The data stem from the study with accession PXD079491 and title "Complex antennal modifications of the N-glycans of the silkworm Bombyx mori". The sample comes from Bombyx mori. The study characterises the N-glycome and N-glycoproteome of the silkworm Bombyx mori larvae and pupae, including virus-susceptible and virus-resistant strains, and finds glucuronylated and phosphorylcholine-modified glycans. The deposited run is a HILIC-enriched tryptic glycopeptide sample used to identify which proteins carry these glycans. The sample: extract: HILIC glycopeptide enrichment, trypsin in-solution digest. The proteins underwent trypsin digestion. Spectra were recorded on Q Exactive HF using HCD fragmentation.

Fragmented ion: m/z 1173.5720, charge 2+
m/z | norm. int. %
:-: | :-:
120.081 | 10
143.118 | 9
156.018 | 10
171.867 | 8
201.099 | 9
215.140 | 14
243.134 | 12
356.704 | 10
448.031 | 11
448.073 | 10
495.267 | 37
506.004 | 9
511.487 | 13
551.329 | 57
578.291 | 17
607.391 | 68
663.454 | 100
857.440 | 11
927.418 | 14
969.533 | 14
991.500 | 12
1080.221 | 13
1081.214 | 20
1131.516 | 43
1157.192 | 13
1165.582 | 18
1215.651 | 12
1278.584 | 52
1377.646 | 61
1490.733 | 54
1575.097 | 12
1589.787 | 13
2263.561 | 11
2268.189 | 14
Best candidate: ELIDANTVIVFGFFSDQSSTR (good)
PTMs: none
Molecular formula: C105H160N26O35
Calculated monoisotopic mass: 2345.1539 Da
Error: -10.4 ppm
Explained intensity: 40%
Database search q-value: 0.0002
Protein match: Protein disulfide-isomerase (PDI, Q9GPH2)
Residues: 145-165
Species: Bombyx mori
Precursor neutral mass: 2345.129 Da
What each peak is:
mz,ion
120.081,imm(F)
215.140,a2
243.134,b2
578.291,y5
927.418,y8
969.533,b9
1131.516,y10
1215.651,b11
1278.584,y11
1377.646,y12
1490.733,y13
1589.787,y14